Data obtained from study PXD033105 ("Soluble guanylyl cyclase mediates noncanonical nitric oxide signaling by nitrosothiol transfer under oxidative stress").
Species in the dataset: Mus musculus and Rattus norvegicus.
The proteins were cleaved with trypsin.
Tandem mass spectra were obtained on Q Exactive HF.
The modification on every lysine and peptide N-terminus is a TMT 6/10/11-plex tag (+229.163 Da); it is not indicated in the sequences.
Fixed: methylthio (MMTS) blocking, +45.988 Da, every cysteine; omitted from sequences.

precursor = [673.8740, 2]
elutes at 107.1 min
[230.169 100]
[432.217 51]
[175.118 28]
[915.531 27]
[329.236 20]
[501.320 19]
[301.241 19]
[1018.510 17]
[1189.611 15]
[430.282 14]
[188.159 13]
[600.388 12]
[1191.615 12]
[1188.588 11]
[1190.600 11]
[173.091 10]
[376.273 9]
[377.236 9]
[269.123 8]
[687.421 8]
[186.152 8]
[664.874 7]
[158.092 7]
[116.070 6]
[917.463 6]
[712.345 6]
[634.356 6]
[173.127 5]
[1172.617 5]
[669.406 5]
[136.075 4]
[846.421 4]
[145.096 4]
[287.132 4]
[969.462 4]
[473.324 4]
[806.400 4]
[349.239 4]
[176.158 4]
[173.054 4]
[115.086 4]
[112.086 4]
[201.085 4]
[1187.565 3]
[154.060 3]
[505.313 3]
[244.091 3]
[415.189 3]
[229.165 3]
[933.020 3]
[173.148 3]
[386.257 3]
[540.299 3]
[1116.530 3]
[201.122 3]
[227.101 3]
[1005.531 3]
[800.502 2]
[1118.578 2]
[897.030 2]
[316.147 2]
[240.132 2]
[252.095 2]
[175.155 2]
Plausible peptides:
  VTAVSIDGAER - confident
Theoretical neutral mass: 1345.7404 Da; Mass error: -5.2 ppm; Share of listed intensity explained: 68%; Bonds covered: 8 of 10; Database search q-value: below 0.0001; Precursor neutral mass: 1345.733 Da; Stretches of unproven order: G8-E10
Peak identities: immonium R-NH3 (112.086); internal TA-CO (145.096); y1-NH3 (158.092); internal DG (173.054); internal TA (173.091); internal SI-CO (173.127); y1 (175.118); internal AE (201.085); internal SI (201.122); intact tag (230.169); internal DGA (244.091); y2-NH3 (287.132); a1 (301.241); internal SID (316.147); b1 (329.236); y4-NH3 (415.189); b2 (430.282); y4 (432.217); a3 (473.324); b3 (501.320); b4 (600.388); precursor-H2O²⁺ (664.874); b5-H2O (669.406); b5 (687.421); b6 (800.502); y8 (846.421); b7 (915.531); y9 (917.463); y10 (1018.510)